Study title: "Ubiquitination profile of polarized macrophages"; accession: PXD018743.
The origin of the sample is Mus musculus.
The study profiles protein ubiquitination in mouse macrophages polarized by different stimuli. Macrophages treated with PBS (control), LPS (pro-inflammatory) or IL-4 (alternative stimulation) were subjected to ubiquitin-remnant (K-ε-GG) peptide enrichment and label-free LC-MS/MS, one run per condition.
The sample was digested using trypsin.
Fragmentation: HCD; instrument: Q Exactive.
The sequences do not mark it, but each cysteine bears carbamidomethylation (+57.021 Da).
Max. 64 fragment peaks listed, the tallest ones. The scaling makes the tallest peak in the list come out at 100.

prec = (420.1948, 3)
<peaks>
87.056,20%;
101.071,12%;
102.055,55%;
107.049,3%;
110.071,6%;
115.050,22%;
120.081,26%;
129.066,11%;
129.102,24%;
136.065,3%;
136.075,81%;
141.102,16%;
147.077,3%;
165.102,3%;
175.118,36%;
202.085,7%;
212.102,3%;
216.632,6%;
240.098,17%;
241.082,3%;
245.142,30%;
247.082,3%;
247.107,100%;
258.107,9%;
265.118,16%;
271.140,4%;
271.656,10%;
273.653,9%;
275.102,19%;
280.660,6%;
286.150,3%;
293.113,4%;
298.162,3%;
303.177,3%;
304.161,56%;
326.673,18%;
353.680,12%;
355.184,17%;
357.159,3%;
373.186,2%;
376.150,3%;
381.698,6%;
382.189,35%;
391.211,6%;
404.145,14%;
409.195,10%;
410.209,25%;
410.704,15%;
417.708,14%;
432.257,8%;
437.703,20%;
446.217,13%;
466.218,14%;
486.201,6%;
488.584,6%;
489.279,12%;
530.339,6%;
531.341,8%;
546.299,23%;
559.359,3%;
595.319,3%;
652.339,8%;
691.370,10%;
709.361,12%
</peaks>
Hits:
1) EYEQYK[GG]ER	almost certain, 99%
PTMs: a diglycine remnant of ubiquitin on K6
Formula: C54H79N15O20
Theoretical neutral mass: 1257.5626 Da
Error: -0.0 ppm
Source protein: STAM-binding protein (Stambp, Q9CQ26)
Location: 117-124
Protein's organism: Mus musculus
Observed mass: 1257.563 Da
Order taken from the database: E1-Y2, E3-Q4
Peak labels: 175.118 -> y1 | 304.161 -> y2 | 546.299 -> y3 | 273.653 -> y3^2 | 709.361 -> y4 | 355.184 -> y4^2 | 293.113 -> b2 | 286.150 -> y2-18 | 410.209 -> y5-18^2 | 410.704 -> y5-17^2 | 275.102 -> b2-18 | 404.145 -> b3-18 | 102.055 -> a1 | 265.118 -> a2 | 101.071 -> imm Q | 136.075 -> imm Y